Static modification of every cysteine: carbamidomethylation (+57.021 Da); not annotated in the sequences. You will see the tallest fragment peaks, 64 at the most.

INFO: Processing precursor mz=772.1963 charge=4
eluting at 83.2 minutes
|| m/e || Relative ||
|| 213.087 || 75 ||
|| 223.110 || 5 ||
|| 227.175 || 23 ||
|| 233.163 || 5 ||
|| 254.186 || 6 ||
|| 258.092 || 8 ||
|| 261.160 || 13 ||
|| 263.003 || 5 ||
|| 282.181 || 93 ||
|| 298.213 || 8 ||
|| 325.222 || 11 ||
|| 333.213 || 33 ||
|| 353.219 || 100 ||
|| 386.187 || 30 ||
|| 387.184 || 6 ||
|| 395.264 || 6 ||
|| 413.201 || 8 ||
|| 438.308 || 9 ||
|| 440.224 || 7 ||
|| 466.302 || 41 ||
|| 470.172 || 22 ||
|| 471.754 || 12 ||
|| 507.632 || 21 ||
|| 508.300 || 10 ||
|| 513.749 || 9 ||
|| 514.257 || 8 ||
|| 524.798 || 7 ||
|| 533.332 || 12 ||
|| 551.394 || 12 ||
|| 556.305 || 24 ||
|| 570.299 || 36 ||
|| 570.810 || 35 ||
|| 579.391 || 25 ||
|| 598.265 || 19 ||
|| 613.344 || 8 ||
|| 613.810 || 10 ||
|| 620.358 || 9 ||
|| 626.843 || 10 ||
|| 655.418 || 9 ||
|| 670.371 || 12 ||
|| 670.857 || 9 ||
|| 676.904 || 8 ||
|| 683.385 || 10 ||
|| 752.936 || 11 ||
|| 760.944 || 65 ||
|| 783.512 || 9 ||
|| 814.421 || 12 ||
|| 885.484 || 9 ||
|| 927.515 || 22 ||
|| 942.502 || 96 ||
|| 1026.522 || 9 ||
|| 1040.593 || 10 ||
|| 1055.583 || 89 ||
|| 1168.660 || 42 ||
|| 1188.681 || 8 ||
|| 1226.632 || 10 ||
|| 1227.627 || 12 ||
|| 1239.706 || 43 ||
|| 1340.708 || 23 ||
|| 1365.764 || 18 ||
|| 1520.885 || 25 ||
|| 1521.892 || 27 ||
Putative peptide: LSPDPCKPLAFLLIPAIAILGNTHTVSVK, 0.90
Modifications: only the fixed ones
Elemental formula: C143H237N35O38S
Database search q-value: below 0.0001
Measured neutral mass: 3084.756 Da
Labelled peaks: y3 (333.21) | y5 (533.33) | y8 (885.48) | y9 (942.50) | y9^2 (471.75) | y10 (1055.58) | y11 (1168.66) | y12 (1239.71) | y12^2 (620.36) | y13^2 (676.90) | y15 (1520.89) | y15^2 (760.94) | y15^3 (507.63) | b4 (413.20) | b11 (1226.63) | b11^2 (613.81) | b12^2 (670.37) | int PLA (282.18) | int IAI (298.21) | int PAIA (353.22) | int PCK (386.19) | int LIPA (395.26) | int PAIAI (466.30) | int PDPC (470.17) | int PAIAIL (579.39) | int PDPCK (598.27) | int PLAFLL (655.42) | b11 iso1 (1227.63) | y15 iso1 (1521.89)

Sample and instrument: The sample was obtained from Mus musculus. The sample: strain: GAN-KP gastric cancer cells; material: extracellular vesicles from conditioned medium. The proteins had been digested by trypsin. MS/MS acquired on Q Exactive.